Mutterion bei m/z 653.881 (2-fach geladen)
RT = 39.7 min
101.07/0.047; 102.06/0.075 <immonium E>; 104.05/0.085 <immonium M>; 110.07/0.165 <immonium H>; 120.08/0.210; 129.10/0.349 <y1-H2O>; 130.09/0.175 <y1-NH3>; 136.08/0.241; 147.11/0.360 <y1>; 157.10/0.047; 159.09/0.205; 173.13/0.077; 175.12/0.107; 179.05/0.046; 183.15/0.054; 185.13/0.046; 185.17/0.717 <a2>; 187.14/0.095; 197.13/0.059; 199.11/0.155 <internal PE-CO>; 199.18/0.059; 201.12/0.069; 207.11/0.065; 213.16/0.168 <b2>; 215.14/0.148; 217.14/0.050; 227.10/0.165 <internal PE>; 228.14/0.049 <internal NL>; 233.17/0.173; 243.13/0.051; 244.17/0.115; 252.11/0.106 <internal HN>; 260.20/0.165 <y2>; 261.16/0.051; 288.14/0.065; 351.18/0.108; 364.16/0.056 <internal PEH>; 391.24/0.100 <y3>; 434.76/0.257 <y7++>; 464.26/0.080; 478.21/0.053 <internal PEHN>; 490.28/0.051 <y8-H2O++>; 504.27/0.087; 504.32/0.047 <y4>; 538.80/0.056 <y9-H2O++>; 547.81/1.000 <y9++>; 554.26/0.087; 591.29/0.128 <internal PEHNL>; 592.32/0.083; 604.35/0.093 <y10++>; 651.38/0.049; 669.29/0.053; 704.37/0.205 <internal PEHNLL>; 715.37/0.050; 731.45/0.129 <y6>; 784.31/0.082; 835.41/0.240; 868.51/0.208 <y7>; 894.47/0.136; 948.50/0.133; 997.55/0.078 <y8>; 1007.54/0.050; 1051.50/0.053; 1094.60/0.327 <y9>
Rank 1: VLPEHNLLMIK
Confidence: firm
Monoisotopic mass: 1305.7479 Da
Matched intensity: 62%
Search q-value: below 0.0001
Residues whose order the peaks leave open: N6-L7

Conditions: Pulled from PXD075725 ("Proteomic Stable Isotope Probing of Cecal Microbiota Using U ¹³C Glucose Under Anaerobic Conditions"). Recorded for this sample: organism: mouse cecal microbiota; treatment: 100% U-13C glucose labelling; medium: deoxygenated M9 medium with 0.3 g/L sodium thioglycolate; setting: anaerobic incubation. Protein cleavage by trypsin. Mass spectrometer: Orbitrap Fusion Lumos. Fragmentation method: HCD.